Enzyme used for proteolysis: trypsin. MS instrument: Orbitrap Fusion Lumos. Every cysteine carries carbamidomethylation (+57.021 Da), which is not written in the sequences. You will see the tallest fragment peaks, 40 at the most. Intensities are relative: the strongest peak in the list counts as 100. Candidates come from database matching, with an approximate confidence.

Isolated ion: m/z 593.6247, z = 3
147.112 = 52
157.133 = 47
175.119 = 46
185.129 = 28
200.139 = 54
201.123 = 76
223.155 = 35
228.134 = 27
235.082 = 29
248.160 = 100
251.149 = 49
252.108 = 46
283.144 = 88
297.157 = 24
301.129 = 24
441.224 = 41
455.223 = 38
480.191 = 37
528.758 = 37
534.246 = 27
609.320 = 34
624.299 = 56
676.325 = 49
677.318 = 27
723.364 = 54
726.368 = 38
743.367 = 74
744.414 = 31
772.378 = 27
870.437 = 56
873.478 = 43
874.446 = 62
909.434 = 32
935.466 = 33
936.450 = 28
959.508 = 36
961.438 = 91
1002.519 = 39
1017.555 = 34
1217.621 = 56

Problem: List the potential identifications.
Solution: FYNHPLHFVFNDTK
Chance of being right: 99%

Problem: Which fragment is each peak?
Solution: 248.160 is y(2), 283.144 is a(2), 1217.621 is y(10), 870.437 is y(7), 624.299 is y(5), 723.364 is y(6), 147.112 is y(1), 455.223 is b(7)^2, 726.368 is y(12)-NH3^2, 528.758 is b(8)^2, 609.320 is y(10)^2, 909.434 is b(7), 772.378 is b(6)

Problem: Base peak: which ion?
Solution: The ion y(2) gives the peak at m/z 248.160; it corresponds to the last 2 residues (TK), charge 1+.